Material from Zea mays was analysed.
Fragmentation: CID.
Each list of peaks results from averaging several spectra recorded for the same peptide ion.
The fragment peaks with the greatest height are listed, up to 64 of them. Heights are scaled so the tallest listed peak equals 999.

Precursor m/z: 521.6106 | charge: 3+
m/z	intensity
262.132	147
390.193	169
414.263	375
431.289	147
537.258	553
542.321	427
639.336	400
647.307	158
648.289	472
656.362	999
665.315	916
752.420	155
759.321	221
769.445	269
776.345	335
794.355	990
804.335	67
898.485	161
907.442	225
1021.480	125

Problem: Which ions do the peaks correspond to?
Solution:
- y_2, 262.132
- y_3, 390.193
- b_4, 414.263
- y_4, 537.258
- b_5, 542.321
- b_6-NH3, 639.336
- y_5-H2O, 647.307
- y_5-NH3, 648.289
- b_6, 656.362
- y_5, 665.315
- b_7-NH3, 752.420
- b_7, 769.445
- y_6-H2O, 776.345
- y_6, 794.355
- b_8, 898.485
- y_7, 907.442
- y_8, 1021.480

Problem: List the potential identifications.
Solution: KTALQNLEQFQDK
Est. probability: 99%

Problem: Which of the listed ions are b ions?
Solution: b4, b5, b6, b7 and b8.

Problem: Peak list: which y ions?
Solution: y2, y3, y4, y5, y6, y7 and y8.